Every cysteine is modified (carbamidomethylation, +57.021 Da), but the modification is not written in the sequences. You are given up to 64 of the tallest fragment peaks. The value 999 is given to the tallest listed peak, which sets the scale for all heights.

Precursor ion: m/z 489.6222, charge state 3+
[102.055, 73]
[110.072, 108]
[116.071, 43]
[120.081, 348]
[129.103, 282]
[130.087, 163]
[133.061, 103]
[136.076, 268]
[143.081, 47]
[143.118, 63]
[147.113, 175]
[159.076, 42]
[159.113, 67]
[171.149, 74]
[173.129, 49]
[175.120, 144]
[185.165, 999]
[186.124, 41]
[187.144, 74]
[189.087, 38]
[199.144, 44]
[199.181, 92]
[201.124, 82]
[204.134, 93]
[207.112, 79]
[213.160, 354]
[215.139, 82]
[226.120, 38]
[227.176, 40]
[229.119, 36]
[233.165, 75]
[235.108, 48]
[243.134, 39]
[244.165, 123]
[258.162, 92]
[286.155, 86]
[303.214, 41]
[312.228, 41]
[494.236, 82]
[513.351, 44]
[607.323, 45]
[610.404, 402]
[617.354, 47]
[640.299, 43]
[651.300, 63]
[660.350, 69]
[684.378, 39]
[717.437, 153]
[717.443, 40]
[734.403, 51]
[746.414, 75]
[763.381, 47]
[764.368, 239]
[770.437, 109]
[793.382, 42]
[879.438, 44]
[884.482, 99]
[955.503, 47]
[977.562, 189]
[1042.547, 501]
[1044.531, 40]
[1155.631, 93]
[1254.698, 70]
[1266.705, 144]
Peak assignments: 129.103 -> y1-H2O, 130.087 -> y1-NH3, 147.113 -> y1, 159.076 -> int. SA, 171.149 -> int. VV-CO, 173.129 -> int. IS-CO, 185.165 -> a2, 199.144 -> int. VV, 201.124 -> int. IS, 213.160 -> b2, 303.214 -> y2, 312.228 -> b3, 513.351 -> y4, 610.404 -> y5, 770.437 -> y6, 884.482 -> y7, 1042.547 -> y9, 1155.631 -> y10, 1254.698 -> y11
Rank 1: LVVISANCPPIRK, firm, 99%
Error: +0.6 ppm; Matched intensity: 49%; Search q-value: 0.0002; Protein match: Large ribosomal subunit protein eL30 (RPL30, P49153); Residues: 43-55; Protein's organism: Trypanosoma brucei; Precursor neutral mass: 1465.845 Da

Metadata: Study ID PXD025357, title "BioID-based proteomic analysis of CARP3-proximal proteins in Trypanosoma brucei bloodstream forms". The sample was taken from Trypanosoma brucei. Conditions of this sample: material: cells; time: bloodstream form. Digestion protease: trypsin. Analysis was carried out on Q Exactive. Fragments with a clear isotope pattern were recalculated as singly charged ions.